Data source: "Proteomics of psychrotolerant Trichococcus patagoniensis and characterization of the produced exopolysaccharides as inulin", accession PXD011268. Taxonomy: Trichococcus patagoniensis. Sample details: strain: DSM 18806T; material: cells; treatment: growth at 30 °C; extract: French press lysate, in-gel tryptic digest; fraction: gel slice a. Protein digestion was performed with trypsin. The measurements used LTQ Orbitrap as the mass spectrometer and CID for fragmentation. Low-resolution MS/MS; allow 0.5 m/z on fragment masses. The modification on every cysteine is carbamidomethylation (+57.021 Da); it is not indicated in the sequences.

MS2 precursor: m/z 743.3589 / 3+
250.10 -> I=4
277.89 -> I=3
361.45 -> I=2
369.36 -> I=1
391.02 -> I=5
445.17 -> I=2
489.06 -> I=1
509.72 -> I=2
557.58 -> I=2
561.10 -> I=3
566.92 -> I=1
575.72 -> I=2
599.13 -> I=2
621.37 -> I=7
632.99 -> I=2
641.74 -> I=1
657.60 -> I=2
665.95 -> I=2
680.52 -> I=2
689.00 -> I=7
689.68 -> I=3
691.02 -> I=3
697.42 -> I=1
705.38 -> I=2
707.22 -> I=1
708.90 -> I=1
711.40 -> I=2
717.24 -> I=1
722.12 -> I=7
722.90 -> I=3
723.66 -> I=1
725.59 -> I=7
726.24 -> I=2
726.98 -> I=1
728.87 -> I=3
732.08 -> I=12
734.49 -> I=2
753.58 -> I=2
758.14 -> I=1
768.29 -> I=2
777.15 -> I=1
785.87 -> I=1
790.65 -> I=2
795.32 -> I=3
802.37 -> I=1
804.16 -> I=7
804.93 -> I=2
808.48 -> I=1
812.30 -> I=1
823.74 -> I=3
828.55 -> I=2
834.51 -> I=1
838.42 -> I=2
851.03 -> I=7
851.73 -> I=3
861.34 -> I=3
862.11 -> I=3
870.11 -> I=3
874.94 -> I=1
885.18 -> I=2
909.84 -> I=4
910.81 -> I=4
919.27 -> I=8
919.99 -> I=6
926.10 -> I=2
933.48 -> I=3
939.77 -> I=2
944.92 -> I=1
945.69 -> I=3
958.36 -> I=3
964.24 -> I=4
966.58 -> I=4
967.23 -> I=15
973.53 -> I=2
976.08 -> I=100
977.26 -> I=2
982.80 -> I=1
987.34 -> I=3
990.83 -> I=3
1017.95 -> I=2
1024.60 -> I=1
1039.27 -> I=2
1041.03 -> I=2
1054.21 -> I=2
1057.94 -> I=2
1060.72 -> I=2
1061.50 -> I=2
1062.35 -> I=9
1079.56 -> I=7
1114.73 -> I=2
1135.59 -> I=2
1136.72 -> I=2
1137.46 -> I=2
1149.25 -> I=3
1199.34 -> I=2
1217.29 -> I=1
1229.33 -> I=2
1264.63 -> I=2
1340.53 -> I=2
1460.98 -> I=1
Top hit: NYLDDLHFMDIETPYLTK
Confidence: 99%
Modified residues: none
Elemental formula: C102H150N22O32S
Calculated monoisotopic mass: 2227.0507 Da
Error: +1.9 ppm
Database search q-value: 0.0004
Protein: Aspartate--tRNA ligase (aspS, A0A2T5IKC0)
Protein's organism: Trichococcus patagoniensis
Fragment ions: 722.12 = y6; 964.24 = y8; 1079.56 = y9; 919.27 = y15^2; 976.08 = y16^2; 277.89 = b2; 391.02 = b3; 509.72 = b8^2; 1149.25 = b9; 990.83 = b16^2; 1062.35 = y9-17; 250.10 = a2; 967.23 = y16-18^2 or y16-17^2